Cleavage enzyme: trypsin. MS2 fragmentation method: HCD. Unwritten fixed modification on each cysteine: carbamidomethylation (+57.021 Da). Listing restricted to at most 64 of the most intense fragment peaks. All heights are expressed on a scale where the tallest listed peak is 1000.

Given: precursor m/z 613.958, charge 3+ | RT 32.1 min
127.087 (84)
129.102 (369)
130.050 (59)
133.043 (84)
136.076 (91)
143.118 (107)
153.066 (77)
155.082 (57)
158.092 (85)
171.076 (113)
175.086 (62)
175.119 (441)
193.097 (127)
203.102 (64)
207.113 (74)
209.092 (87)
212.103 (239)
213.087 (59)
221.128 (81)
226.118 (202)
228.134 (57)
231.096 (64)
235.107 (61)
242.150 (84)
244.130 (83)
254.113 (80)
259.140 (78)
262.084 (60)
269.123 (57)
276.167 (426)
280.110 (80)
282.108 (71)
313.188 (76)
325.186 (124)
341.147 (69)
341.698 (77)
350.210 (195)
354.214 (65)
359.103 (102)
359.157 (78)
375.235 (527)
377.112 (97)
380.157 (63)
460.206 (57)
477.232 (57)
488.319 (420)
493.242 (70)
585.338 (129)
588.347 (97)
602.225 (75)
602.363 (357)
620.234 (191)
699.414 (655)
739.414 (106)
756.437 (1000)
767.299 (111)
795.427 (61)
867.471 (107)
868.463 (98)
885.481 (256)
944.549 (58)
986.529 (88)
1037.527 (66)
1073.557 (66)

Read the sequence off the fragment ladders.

The precursor appears at m/z 613.958 with charge 3+; its neutral mass is 1838.852 Da.

y ions, from the C-terminus, starting at water plus a proton (19.018):
y1 175.119: +156.101 = R
y2 276.167: +101.048 = T
y3 375.235: +99.068 = V
y4 488.319: +113.084 = L/I
y5 602.363: +114.044 = N
y6 699.414: +97.051 = P
y7 756.437: +57.023 = G
y8 885.481: +129.044 = E
y9 986.529: +101.048 = T
y10 1073.557: +87.028 = S
Last y -> MH+ (whole peptide): 766.30 = a gap of unknown composition

The b ions, taken from the N-terminus, build up from a proton (1.007):
b2 244.130: +243.123 = tentatively D + K, or R + S, order unknown
b3 359.157: +115.027 = D
b4 460.206: +101.049 = T
b5 620.234: +160.028 = C(+57.02)
b6 767.299: +147.065 = F

Sequence with mass gaps: <243.123>DTCFSTEGPNLVTR. I and L are not distinguished.

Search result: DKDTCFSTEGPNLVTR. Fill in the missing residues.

Gap 243.123 -> DK (243.122)
Its calculated mass is 1838.847 Da, and the precursor gives 1838.852.

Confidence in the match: very strong
Marked peaks:
756.437,y7
699.414,y6
375.235,y3
175.119,y1
276.167,y2
488.319,y4
602.363,y5
885.481,y8
212.103,int. PN
226.118,b2-H2O
350.210,y6++
620.234,b5
585.338,y5-NH3
325.186,int. PNL
171.076,b3-H2O++
767.299,b6
867.471,y8-H2O
739.414,y7-NH3
359.103,int. DTC-H2O
377.112,int. DTC
986.529,y9
158.092,y1-NH3
127.087,int. GP-CO
133.043,imm C(cam)
244.130,b2
359.157,b3
259.140,y2-NH3
341.698,y6-NH3++
602.225,b5-H2O
207.113,int. FS-CO
341.147,b3-H2O
1073.557,y10
203.102,int. TE-CO
231.096,int. TE
235.107,int. FS
262.084,int. TC
213.087,int. TE-H2O
228.134,int. NL
269.123,int. GPN
460.206,b4
155.082,int. GP